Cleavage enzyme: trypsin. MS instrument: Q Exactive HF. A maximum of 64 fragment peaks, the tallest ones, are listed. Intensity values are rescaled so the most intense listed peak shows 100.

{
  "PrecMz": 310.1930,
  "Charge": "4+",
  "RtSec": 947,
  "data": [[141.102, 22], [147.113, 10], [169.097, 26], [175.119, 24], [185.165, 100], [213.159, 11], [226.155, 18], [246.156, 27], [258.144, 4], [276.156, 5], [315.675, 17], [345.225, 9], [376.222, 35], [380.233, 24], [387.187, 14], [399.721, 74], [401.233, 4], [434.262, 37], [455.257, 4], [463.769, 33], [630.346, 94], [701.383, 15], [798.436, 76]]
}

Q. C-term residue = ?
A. Lysine, K.

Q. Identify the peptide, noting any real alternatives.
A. VLVKPAPKEEK
Match probability: 99%

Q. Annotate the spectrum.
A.
* 141.102 = internal PA-CO
* 147.113 = y1+
* 169.097 = internal PA
* 185.165 = a2+
* 213.159 = b2+
* 226.155 = internal KP
* 258.144 = y2-H2O+
* 276.156 = y2+
* 315.675 = y5++
* 380.233 = y10+++
* 387.187 = y3-H2O+
* 399.721 = y7++
* 455.257 = y8-NH3++
* 463.769 = y8++
* 630.346 = y5+
* 701.383 = y6+
* 798.436 = y7+

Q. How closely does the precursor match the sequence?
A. Calculation gives m/z 310.1933, hence an error of -1.0 ppm.